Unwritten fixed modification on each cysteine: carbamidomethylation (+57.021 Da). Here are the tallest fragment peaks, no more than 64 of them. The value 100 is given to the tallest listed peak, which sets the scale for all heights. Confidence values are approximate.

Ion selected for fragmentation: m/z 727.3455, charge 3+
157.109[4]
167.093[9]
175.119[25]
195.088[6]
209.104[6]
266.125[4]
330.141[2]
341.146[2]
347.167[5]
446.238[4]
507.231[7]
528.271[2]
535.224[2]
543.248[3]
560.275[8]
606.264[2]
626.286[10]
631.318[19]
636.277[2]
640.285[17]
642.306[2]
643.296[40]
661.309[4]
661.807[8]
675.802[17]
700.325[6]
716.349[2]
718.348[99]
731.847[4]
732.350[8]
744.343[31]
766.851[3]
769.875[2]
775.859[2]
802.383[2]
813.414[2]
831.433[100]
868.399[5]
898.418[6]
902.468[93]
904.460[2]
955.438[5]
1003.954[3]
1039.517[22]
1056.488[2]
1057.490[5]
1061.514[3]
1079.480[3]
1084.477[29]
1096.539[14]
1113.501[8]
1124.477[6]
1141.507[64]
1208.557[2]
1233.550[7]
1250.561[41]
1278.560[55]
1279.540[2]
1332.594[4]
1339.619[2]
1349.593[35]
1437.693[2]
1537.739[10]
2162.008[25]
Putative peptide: RWGQDTPGGEGHAISANVGDR
Match probability: 99%
Modified residues: none | Elemental formula: C90H138N32O32 | Intensity explained: 87% | Bond coverage: 16 of 20 | From protein: beta-glucosidase (SMACR_03290, A0A8S9A298) | Protein positions: 261-281 | Protein's organism: Sordaria macrospora | Observed mass: 2179.015 Da | Residues the ladder does not order: R1-Q4, G19-D20
Peak assignments: 175.119 y1; 347.167 y3; 446.238 y4; 560.275 y5; 631.318 y6; 718.348 y7; 831.433 y8; 902.468 y9; 1039.517 y10; 1096.539 y11; 1339.619 y14; 1537.739 y16; 528.271 b4; 643.296 b5; 744.343 b6; 898.418 b8; 955.438 b9; 1084.477 b10; 1141.507 b11; 1278.560 b12; 1349.593 b13; 731.847 b14 2+; 157.109 y1-H2O; 330.141 y3-NH3; 543.248 y5-NH3; 700.325 y7-H2O; 813.414 y8-H2O; 1208.557 y12-NH3; 661.309 y14-H2O 2+; 661.807 y14-NH3 2+; 1003.954 y20-NH3 2+; 1124.477 b11-NH3; 1332.594 b13-NH3; 766.851 b15-NH3 2+; 716.349 a6; 1056.488 a10; 1113.501 a11; 1250.561 a12; 167.093 internal-GH-CO; 195.088 internal-GH; 209.104 internal-HA; 266.125 internal-GHA; 341.146 internal-PGGE; 535.224 internal-PGGEGH

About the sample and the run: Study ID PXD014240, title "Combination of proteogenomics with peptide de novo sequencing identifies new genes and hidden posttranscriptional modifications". The sample material stems from Sordaria macrospora. Sample details: strain: R19027 (wild type); genotype: wild type; genome: PRJNA391581; material: mycelium; time: 7 days; medium: BMM liquid medium; method: trypsin digestion, pH 8. Peptides were produced with trypsin as the protease.